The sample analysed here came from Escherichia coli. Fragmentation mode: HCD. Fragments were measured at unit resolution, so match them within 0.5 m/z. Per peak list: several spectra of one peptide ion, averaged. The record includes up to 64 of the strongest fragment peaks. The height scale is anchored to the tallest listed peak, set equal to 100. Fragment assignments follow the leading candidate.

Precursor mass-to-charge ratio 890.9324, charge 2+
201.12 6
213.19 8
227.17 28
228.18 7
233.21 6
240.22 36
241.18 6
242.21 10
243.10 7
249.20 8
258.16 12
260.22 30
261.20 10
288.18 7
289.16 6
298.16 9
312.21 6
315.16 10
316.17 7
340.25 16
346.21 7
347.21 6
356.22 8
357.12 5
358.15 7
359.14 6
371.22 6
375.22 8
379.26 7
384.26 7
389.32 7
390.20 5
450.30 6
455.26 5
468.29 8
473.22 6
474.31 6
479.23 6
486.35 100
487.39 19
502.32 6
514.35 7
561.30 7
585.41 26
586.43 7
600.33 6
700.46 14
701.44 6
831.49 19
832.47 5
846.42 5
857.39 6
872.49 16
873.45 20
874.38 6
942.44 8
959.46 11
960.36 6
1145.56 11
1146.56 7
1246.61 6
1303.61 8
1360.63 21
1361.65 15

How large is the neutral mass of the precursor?
Multiplying (m/z − 1.00728) by 2 gives a neutral mass of 1779.850 Da.

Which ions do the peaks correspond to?
260.22 y2 +LK; 389.32 y3 +E; 486.35 y4 +P; 585.41 y5 +V; 700.46 y6 +D; 831.49 y7 +M; 959.46 y8 +Q; 1145.56 y9 +W; 1246.61 y10 +T; 1303.61 y11 +G; 1360.63 y12 +G; 258.16 b3 +GSL; 242.21 y2-H2O; 371.22 y3-H2O; 468.29 y4-H2O; 942.44 y8-NH3; 240.22 b3-H2O; 450.30 a5; 487.39 y4 13C; 586.43 y5 13C; 701.44 y6 13C; 832.47 y7 13C; 960.36 y8 13C; 1146.56 y9 13C; 1361.65 y12 13C

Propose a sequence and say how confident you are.
GSLYGGTWQMDVPELK 99%

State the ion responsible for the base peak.
The peak at m/z 486.35 comes from y4, that is, the last 4 residues (PELK), charge 1+.